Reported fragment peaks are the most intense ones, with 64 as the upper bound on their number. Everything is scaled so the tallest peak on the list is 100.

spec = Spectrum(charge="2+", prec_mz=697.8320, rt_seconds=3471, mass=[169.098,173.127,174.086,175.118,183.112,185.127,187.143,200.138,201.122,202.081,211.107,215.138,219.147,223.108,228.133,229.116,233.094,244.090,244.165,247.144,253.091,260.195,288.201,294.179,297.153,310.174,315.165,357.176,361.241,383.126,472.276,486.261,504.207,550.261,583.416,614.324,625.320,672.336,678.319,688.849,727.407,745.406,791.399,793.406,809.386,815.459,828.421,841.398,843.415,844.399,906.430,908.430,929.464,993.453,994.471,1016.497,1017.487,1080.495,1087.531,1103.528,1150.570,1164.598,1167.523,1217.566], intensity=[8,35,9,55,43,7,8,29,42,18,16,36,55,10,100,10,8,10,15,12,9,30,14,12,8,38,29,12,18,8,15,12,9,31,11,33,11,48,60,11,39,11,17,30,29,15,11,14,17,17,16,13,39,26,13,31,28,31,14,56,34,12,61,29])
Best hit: INSSSDIQDM(+15.99)LR
Probability: 99%
Formula: C55H95N17O23S
Calculated mass: 1393.6507 Da
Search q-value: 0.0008
Fragment annotation: [(175.118, "y1"), (288.201, "y2"), (550.261, "y4"), (678.319, "y5"), (791.399, "y6"), (906.430, "y7"), (993.453, "y8"), (1080.495, "y9"), (1167.523, "y10"), (228.133, "b2"), (315.165, "b3"), (486.261, "y4-CH4SO"), (614.324, "y5-CH4SO"), (727.407, "y6-CH4SO"), (929.464, "y8-CH4SO"), (1016.497, "y9-CH4SO"), (1103.528, "y10-CH4SO"), (1217.566, "y11-CH4SO"), (211.107, "b2-NH3"), (297.153, "b3-H2O"), (200.138, "a2"), (357.176, "int DIQ"), (504.207, "int IQDM(+15.99)")]

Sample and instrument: Digestion of the proteins employed trypsin. Instrument = Q Exactive.